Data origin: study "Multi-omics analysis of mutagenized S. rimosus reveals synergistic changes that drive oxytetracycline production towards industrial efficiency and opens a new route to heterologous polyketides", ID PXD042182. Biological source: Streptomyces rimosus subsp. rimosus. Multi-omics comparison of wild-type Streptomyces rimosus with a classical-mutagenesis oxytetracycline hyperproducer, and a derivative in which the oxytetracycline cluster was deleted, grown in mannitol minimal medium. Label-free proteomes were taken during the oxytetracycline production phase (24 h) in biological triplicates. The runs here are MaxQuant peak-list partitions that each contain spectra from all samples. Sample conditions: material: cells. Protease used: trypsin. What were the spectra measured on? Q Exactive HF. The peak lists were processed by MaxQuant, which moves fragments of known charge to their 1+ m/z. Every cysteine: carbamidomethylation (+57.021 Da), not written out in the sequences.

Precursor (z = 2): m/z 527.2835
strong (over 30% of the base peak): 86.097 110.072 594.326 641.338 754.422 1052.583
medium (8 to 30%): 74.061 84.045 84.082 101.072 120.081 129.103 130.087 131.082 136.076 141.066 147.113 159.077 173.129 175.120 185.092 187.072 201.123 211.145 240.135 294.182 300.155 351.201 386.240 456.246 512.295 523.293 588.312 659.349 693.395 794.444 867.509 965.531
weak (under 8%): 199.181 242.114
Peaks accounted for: {"74.061": "immonium T", "84.082": "immonium K-NH3", "120.081": "immonium F", "129.103": "y(1)-H2O", "130.087": "y(1)-NH3", "131.082": "a(2)", "141.066": "b(2)-H2O", "147.113": "y(1)", "159.077": "b(2)", "242.114": "b(3)-H2O", "294.182": "y(2)", "523.293": "y(5)", "594.326": "y(6)", "693.395": "y(7)", "794.444": "y(8)"}
Suggested sequence: GTTTVAAGTFK
Probability correct: 99%
Alternative assignments: none in contention
Modifications: none
Molecular formula: C46H76N12O16
Calculated mass: 1052.5502 Da
Precursor error: +2.1 ppm
Backbone bonds with an ion: 7 of 10
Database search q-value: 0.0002
Source protein: GTP cyclohydrolase 1 type 2 homolog (SRIMR7_28880, A0ABY3Z816)
Location: 72-82
Protein's organism: Streptomyces rimosus